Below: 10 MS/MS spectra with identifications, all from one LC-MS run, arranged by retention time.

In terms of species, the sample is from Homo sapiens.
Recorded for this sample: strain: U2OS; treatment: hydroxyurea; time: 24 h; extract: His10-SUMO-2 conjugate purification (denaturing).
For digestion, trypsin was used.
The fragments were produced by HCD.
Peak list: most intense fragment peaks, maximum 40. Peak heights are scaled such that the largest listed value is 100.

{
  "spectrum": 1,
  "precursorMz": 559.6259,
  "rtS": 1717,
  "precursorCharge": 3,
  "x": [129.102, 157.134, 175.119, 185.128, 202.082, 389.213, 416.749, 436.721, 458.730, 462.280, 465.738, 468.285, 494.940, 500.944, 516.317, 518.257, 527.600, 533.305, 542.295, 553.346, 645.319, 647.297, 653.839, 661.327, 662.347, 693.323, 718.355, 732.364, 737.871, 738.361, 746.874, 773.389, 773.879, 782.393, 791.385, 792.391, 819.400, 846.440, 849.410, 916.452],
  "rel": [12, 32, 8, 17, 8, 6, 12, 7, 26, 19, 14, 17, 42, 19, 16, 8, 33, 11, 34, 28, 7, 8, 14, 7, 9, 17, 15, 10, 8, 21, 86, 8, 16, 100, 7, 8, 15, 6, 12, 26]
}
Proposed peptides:
- LAGEERVFKEENQK: near certain
Modified residues: none
Intensity explained: 47%
Precursor neutral mass: 1675.856 Da
Stretches of unproven order: E5-K9, N12-K14
Matched peaks: y3 (389.213); y4 (518.257); y5 (647.297); y10(2+) (653.839); y11(2+) (718.355); y12(2+) (746.874); y13(2+) (782.393); b2 (185.128); y1-H2O (129.102); y10-NH3(2+) (645.319); y12-H2O(2+) (737.871); y12-NH3(2+) (738.361); y13-H2O(2+) (773.389); y13-NH3(2+) (773.879); a2 (157.134)

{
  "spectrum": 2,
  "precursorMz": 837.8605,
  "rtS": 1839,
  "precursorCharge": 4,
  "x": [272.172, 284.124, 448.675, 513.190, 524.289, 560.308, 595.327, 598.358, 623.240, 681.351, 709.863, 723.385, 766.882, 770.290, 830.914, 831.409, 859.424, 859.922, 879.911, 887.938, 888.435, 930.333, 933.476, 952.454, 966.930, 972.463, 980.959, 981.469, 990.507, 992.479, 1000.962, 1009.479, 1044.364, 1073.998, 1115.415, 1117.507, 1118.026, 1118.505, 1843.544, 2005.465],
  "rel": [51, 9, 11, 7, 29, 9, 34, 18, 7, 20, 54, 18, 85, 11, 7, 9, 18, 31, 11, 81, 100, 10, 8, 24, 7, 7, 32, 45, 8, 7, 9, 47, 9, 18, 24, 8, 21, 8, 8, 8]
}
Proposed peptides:
- [+43.0058]-GPEGGEGAEC[+57.0215]GGASEGGEGQNGGDAAPARPPAGEPR: very likely
Modified residues: carbamylation on the N-terminus and carbamidomethylation on C10
Intensity explained: 51%
Precursor neutral mass: 3347.413 Da
Stretches of unproven order: G1-G11, G12-E15, G17-E18, G23-D24, P27-R29, P30-E34, P35-R36
Matched peaks: y2 (272.172); y7 (723.385); y10(2+) (524.289); y12(2+) (595.327); y14(2+) (681.351); y15(2+) (709.863); y16(2+) (766.882); y17(2+) (830.914); y18(2+) (859.424); y20(2+) (952.454); y21(2+) (980.959); b11 (1044.364); int PEG (284.124); y17(2+) iso1 (831.409); y18(2+) iso1 (859.922); y21(2+) iso1 (981.469)

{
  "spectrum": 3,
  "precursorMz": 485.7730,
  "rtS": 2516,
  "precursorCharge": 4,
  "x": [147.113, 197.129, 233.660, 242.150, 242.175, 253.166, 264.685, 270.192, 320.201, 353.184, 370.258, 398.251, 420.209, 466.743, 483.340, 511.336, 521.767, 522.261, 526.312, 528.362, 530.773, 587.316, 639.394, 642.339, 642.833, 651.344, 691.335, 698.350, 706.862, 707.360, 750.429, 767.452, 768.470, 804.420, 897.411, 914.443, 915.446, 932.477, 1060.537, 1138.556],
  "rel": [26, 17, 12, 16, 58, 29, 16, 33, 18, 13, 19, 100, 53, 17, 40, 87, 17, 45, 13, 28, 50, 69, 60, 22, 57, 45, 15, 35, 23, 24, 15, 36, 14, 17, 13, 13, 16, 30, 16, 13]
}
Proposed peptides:
- LRQLQQLQQLRDSGEK: near certain
Modified residues: none
Intensity explained: 81%
Precursor neutral mass: 1939.063 Da
Stretches of unproven order: L1-R2, R11-D12, S13-E15
Matched peaks: y1 (147.113); y4 (420.209); y6 (691.335); y7 (804.420); y8 (932.477); y8(2+) (466.743); y9 (1060.537); y9(2+) (530.773); y10(2+) (587.316); y11(2+) (651.344); b2 (270.192); b3 (398.251); b4 (511.336); b5 (639.394); b5(2+) (320.201); b6 (767.452); y8-NH3 (915.446); y9-H2O(2+) (521.767); y9-NH3(2+) (522.261); y11-H2O(2+) (642.339); y11-NH3(2+) (642.833); y12-NH3(2+) (706.862); b2-NH3 (253.166); b6-NH3 (750.429); a3 (370.258); a4 (483.340); int QL (242.150); int RQLQ (526.312); y12-NH3(2+) iso1 (707.360)

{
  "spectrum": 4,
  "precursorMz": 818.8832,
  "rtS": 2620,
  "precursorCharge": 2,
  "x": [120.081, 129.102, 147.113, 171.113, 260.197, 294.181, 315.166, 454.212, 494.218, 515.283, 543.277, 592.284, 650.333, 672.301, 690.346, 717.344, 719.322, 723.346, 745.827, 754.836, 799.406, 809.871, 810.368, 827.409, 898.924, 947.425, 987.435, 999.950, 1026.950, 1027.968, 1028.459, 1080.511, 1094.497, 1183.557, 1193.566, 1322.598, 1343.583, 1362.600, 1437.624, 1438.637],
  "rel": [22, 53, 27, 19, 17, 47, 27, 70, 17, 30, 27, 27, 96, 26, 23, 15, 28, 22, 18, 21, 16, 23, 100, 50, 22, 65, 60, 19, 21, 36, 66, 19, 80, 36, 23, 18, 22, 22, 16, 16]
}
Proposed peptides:
- KADEVFHC[+57.0215]PVC[+57.0215]FK: near certain
Modified residues: carbamidomethylation on C8 and carbamidomethylation on C11
Intensity explained: 80%
Precursor neutral mass: 1635.752 Da
Stretches of unproven order: P9-V10
Matched peaks: y1 (147.113); y2 (294.181); y3 (454.212); y5 (650.333); y6 (810.368); y7 (947.425); y8 (1094.497); y9 (1193.566); y10 (1322.598); y11 (1437.624); y11(2+) (719.322); y12(2+) (754.836); b3 (315.166); b5 (543.277); b6 (690.346); b7 (827.409); b8 (987.435); b8(2+) (494.218); b10 (1183.557); b10(2+) (592.284); b11 (1343.583); b11(2+) (672.301); b12(2+) (745.827); y1-H2O (129.102); a5 (515.283); a7 (799.406); p-H2O(2+) (809.871); immonium F (120.081); y11 iso1 (1438.637)

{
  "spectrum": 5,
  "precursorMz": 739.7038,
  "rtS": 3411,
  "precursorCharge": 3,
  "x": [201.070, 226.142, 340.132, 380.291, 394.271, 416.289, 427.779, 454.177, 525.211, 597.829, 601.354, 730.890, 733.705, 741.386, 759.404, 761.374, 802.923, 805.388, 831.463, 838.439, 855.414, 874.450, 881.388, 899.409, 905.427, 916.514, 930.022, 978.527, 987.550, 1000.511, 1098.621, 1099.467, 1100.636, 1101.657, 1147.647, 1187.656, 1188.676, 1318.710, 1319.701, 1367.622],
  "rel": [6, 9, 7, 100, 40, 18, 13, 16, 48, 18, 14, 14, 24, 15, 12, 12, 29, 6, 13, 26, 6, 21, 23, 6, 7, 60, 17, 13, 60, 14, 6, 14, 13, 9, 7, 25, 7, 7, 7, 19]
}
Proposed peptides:
- QPMNAASGAAMSLAGAEKN[+0.9840]GLVK: very likely
Modified residues: deamidation on N19
Intensity explained: 45%
Precursor neutral mass: 2216.090 Da
Stretches of unproven order: Q1-A5, M11-S12, G15-N19, G20-K23
Matched peaks: y4 (416.289); y9 (916.514); y10 (987.550); y11 (1100.636); y13 (1318.710); y15(2+) (730.890); y16(2+) (759.404); y17(2+) (802.923); y18(2+) (838.439); b10 (899.409); b3-NH3 (340.132); b4-NH3 (454.177); b5-NH3 (525.211); b12-H2O (1099.467); p-H2O(3+) (733.705)

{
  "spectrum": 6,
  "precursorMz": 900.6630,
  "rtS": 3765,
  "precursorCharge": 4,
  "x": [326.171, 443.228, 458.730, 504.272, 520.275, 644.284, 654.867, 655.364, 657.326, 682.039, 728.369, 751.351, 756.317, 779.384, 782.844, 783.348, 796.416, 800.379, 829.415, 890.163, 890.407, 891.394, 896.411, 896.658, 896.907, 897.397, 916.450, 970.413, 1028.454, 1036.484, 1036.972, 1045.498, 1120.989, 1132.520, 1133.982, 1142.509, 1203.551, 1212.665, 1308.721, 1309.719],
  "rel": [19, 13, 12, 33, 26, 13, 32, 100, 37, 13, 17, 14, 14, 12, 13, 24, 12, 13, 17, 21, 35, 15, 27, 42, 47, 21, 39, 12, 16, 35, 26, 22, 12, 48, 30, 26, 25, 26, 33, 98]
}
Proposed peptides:
- [+43.0058]-KLAEEEDLFDSAHPEEGDLDLASESTAHAQSSK: very likely
Modified residues: carbamylation on the N-terminus
Intensity explained: 43%
Precursor neutral mass: 3598.623 Da
Stretches of unproven order: K1-H13, P14-D18, L19-D20, A29-K33
Matched peaks: y5 (520.275); y6 (657.326); y7 (728.369); y8 (829.415); y9 (916.450); y9(2+) (458.730); y10 (1045.498); y11 (1132.520); y12 (1203.551); y20(2+) (1036.484); b18(2+) (1028.454); b20(2+) (1142.509); b20-NH3(2+) (1133.982); p-NH3(4+) (896.411); p-NH3(4+) iso1 (896.658); p-NH3(4+) iso2 (896.907)

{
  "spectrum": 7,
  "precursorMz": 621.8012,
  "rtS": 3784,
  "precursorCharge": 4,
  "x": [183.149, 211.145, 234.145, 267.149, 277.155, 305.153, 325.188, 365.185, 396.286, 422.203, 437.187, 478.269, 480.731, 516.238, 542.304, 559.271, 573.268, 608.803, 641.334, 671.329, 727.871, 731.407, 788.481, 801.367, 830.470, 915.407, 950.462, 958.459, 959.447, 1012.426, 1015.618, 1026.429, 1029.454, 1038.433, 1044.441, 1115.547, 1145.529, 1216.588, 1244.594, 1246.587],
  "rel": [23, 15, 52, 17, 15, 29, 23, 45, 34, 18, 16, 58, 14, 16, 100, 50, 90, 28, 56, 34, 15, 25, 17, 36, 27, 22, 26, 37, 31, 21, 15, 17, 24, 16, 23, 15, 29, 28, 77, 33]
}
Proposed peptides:
- FFGQHDRAWVPINNC[+57.0215]YLMSK picked at isotope +1: very likely
Modified residues: carbamidomethylation on C15
Intensity explained: 55%
Precursor neutral mass: 2483.176 Da (M+1 peak)
Stretches of unproven order: F1-A8, S19-K20
Matched peaks: y2 (234.145); y3 (365.185); y4 (478.269); y5 (641.334); y6 (801.367); y7 (915.407); y8 (1029.454); b8 (959.447); b9 (1145.529); b9(2+) (573.268); b10 (1244.594); b11(2+) (671.329); b12(2+) (727.871); y8-NH3 (1012.426); a2 (267.149); int PI-CO (183.149); int PI (211.145); int YL (277.155); int PIN (325.188); int C[+57.0215]YL (437.187)

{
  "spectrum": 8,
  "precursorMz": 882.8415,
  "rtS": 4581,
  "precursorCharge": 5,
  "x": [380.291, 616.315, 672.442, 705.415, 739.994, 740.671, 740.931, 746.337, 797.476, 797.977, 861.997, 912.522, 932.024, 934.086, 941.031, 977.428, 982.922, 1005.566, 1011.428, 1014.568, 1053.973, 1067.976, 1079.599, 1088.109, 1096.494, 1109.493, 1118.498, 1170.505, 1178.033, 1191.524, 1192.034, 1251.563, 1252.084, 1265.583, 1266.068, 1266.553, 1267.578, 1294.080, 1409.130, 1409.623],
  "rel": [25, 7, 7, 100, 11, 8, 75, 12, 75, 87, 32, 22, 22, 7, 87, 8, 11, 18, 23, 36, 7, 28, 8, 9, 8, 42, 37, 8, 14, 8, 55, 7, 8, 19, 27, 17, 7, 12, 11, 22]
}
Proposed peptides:
- YRAPQGC[+57.0215]SGVDEC[+57.0215]ARQEGLTFFGTELAPVRQQELASLLR: very likely
Modified residues: carbamidomethylation on C7 and carbamidomethylation on C13
Intensity explained: 81%
Precursor neutral mass: 4409.171 Da
Stretches of unproven order: Y1-Q5, G6-G9, V10-D11, E12-E17, P28-E33, L34-R39
Matched peaks: y6 (672.442); y12(2+) (705.415); y13(2+) (740.931); y14(2+) (797.476); y15(2+) (861.997); y16(2+) (912.522); y17(2+) (941.031); y18(2+) (1014.568); y19(2+) (1088.109); b5 (616.315); b9 (977.428); b11 (1191.524); b17(2+) (982.922); b18(2+) (1011.428); b19(2+) (1067.976); b20(2+) (1118.498); b21(2+) (1192.034); b23(2+) (1294.080); b25(2+) (1409.130); y17-H2O(2+) (932.024); y18-H2O(2+) (1005.566); b20-H2O(2+) (1109.493); y14(2+) iso1 (797.977); b25(2+) iso1 (1409.623)

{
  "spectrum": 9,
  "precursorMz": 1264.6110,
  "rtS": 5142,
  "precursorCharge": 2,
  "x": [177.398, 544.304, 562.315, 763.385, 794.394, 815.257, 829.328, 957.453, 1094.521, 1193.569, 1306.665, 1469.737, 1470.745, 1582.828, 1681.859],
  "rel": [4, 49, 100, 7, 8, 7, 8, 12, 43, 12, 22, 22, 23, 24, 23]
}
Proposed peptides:
- STEIDDGEVLYLVHYYGWNVR: very likely
Modified residues: none
Intensity explained: 54%
Precursor neutral mass: 2527.207 Da
Stretches of unproven order: S1-E8, Y16-R21
Matched peaks: y6 (794.394); y7 (957.453); y8 (1094.521); y9 (1193.569); y10 (1306.665); y11 (1469.737); y12 (1582.828); y13 (1681.859); b8-H2O (829.328); y11 iso1 (1470.745)

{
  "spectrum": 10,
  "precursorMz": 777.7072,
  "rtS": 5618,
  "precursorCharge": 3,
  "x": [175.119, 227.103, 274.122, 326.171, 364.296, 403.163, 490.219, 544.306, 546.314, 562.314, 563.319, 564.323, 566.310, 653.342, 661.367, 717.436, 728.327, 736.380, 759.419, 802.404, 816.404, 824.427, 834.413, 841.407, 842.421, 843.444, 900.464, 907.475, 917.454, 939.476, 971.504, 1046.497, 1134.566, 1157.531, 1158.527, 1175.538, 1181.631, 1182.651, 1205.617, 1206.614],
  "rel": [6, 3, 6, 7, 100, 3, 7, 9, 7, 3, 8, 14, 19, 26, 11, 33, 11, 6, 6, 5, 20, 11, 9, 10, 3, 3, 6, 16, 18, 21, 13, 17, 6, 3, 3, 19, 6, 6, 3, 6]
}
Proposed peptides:
- LC[+57.0215]EPEVLNSLEETYSPFFR picked at isotope +1: very likely
Modified residues: carbamidomethylation on C2
Intensity explained: 35%
Precursor neutral mass: 2330.100 Da (M+1 peak)
Stretches of unproven order: L1-C2, P4-V6, N8-L10, P16-F18
Matched peaks: y1 (175.119); y4 (566.310); y5 (653.342); y6 (816.404); y7 (917.454); y8 (1046.497); y9 (1175.538); b2 (274.122); b3 (403.163); b6 (728.327); b7 (841.407); y9-H2O (1157.531); y14-H2O(2+) (842.421); int PEV (326.171); y9-H2O iso1 (1158.527)